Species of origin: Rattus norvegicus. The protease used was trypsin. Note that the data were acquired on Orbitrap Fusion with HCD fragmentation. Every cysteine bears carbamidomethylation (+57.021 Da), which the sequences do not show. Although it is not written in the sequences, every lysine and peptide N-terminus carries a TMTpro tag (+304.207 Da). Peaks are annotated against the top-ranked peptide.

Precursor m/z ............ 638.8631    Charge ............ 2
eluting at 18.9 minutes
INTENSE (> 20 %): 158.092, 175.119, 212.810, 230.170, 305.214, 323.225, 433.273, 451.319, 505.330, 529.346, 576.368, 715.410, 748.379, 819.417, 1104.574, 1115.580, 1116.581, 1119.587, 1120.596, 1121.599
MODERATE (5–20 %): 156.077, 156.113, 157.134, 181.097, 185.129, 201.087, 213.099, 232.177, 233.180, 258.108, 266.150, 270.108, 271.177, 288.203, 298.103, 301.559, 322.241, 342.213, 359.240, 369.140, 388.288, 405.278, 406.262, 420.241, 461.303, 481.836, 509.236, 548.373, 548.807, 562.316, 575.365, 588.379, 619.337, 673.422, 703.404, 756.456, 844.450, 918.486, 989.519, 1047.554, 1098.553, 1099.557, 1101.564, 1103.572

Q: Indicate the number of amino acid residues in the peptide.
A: 9 residues.

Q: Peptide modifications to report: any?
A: No modifications to list.

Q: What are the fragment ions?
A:
175.119: y1 +R
288.203: y2 +L
359.240: y3 +A
529.346: y5 +AV
715.410: y7 +GE
844.450: y8 +E
433.273: b1 +Q
562.316: b2 +E
619.337: b3 +G
748.379: b4 +E
819.417: b5 +A
918.486: b6 +V
989.519: b7 +A
158.092: y1-NH3
271.177: y2-NH3
342.213: y3-NH3
405.278: a1
258.108: int. GEA
305.214: cleaved tag

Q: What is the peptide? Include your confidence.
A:
* QEGEAVALR - 0.99

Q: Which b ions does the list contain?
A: b1, b2, b3, b4, b5, b6 and b7.